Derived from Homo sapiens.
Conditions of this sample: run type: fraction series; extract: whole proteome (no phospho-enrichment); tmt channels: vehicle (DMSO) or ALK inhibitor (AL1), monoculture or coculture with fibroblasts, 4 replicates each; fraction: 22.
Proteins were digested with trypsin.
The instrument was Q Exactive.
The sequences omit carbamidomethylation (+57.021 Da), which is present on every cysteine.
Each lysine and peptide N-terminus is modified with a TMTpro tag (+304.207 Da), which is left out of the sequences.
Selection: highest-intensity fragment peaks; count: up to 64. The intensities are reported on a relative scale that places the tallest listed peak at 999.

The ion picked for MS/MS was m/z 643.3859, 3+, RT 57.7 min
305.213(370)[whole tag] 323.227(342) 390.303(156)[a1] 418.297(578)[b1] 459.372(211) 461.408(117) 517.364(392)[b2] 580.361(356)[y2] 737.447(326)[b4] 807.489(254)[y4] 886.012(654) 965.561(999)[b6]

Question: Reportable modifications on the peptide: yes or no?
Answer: No, there is none to report.

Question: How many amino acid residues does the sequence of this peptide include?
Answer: 11 residues.

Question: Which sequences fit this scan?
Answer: LVGYLDRNLEK, high

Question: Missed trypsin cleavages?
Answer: Total missed: 1 (after R7).

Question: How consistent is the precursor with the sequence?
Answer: Theoretical m/z 643.3869; mass error -1.5 ppm.